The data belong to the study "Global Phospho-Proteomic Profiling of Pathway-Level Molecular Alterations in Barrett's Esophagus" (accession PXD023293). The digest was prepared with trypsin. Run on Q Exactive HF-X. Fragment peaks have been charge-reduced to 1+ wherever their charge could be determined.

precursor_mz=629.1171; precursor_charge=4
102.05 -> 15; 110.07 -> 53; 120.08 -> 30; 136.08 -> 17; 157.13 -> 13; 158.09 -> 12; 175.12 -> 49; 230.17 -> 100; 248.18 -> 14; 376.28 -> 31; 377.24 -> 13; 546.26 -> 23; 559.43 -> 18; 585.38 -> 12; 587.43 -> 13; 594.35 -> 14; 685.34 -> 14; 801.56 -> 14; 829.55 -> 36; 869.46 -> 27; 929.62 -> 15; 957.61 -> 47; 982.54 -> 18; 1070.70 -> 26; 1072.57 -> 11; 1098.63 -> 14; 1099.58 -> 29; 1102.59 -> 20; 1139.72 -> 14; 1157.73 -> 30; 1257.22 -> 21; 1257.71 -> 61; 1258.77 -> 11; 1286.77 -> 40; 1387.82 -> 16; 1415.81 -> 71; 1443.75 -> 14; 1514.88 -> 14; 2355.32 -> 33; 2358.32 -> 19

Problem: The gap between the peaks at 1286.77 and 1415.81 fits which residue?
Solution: The observed gap, 129.04, agrees with the residue mass of glutamate (E), 129.04.

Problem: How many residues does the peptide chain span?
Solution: Its length is 18 residues.

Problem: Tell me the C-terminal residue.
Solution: Residue: arginine (R).

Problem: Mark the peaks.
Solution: 175.12: y1 +R, 546.26: y5, 1098.63: y10, 1443.75: y13 +SEE, 587.43: b1 +[+229.1629]-K[+229.1629], 829.55: b3 +LE, 957.61: b4 +Q, 1070.70: b5 +L, 1157.73: b6 +S, 1286.77: b7 +E, 1415.81: b8 +E, 1514.88: b9 +V, 158.09: y1-NH3, 685.34: y6-NH3, 869.46: y8-NH3, 982.54: y9-NH3, 1139.72: b6-H2O, 559.43: a1, 801.56: a3, 929.62: a4, 1258.77: a7, 1387.82: a8, 1257.22: prec²⁺, 102.05: imm(E), 230.17: cleaved tag

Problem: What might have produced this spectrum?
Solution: [+229.1629]-K[+229.1629]LEQLSEEVLAIRGENAR
Confidence in the match: very high
Other candidates: none in contention

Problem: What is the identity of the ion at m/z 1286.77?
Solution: Ion b7 is the peak at m/z 1286.77: the first 7 residues (KLEQLSE), charge 1+.